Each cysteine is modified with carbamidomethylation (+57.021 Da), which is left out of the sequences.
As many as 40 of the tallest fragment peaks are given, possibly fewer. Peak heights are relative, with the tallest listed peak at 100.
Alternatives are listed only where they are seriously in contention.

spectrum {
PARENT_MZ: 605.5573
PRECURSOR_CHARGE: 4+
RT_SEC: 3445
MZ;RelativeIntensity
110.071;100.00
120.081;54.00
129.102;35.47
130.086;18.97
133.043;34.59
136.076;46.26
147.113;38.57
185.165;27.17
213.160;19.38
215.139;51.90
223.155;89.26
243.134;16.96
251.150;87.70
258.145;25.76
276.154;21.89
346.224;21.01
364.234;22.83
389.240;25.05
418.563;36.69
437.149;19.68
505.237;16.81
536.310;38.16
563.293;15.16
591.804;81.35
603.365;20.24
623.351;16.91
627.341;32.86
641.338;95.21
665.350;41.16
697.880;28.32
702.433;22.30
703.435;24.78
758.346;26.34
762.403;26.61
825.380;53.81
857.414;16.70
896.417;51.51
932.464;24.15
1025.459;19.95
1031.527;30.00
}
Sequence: HIITSAVEHHGVLEACEFLEK
Estimated confidence: firm
PTMs: only the fixed ones; Chemical formula: C107H167N29O33S; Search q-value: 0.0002
Fragment matches:
- 110.07: imm(H)
- 120.08: imm(F)
- 129.10: y1-H2O
- 130.09: y1-NH3
- 133.04: imm(C(cam))
- 147.11: y1
- 185.17: internal VL-CO
- 213.16: internal VL
- 215.14: internal IT
- 223.16: a2
- 243.13: internal LE
- 251.15: b2
- 258.15: y2-H2O
- 276.15: y2
- 346.22: b3-H2O
- 364.23: b3
- 389.24: y3
- 437.15: internal CEF
- 536.31: y4
- 563.29: b10++
- 591.80: b11++
- 623.35: b6
- 641.34: b12++
- 665.35: y5
- 697.88: b13++
- 762.40: b14++
- 825.38: y6
- 896.42: y7
- 1025.46: y8

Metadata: Enzymatic digestion was performed using trypsin. Acquisition details: instrument Orbitrap Exploris 480, fragmentation HCD.